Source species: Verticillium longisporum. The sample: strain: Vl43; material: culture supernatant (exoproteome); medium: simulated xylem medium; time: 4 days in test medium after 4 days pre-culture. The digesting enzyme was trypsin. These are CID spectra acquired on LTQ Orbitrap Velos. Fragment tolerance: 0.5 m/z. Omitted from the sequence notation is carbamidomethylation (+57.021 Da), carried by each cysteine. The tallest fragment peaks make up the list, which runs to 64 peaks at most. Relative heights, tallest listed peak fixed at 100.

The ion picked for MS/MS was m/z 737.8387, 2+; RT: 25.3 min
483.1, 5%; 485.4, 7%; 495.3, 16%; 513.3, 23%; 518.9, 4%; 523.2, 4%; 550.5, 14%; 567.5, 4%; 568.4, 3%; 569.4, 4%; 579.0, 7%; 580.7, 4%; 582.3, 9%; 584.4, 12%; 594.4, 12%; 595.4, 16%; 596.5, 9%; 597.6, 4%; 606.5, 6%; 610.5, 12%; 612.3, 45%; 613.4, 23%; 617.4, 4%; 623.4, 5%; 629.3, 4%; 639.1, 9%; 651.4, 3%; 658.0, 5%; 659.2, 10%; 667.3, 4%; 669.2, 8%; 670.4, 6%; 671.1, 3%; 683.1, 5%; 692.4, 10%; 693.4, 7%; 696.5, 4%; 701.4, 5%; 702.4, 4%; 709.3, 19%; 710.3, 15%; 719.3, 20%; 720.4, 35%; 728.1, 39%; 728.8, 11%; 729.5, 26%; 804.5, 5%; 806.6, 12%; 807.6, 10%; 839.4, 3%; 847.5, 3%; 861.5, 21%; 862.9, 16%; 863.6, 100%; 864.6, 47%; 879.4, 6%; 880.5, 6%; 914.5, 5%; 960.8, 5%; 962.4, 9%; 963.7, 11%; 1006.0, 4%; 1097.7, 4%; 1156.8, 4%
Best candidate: TGCGHVGPINCFR
Chance of being right: 99%
Alternatives: -
Elemental formula: C61H95N21O18S2 | Matched intensity: 50% | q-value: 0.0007 | Cleavage: one end was not made by the enzyme
Interpreted peaks: 709.3 -> y5+ | 806.6 -> y6+ | 863.6 -> y7+ | 962.4 -> y8+ | 550.5 -> y9++ | 659.2 -> y11++ | 513.3 -> b5+ | 612.3 -> b6+ | 669.2 -> b7+ | 879.4 -> b9+ | 692.4 -> y5-NH3+ | 495.3 -> b5-H2O+ | 594.4 -> b6-H2O+ | 651.4 -> b7-H2O+ | 861.5 -> b9-H2O+ | 728.8 -> parent-H2O++ | 613.4 -> b6+ M+1 | 864.6 -> y7+ M+1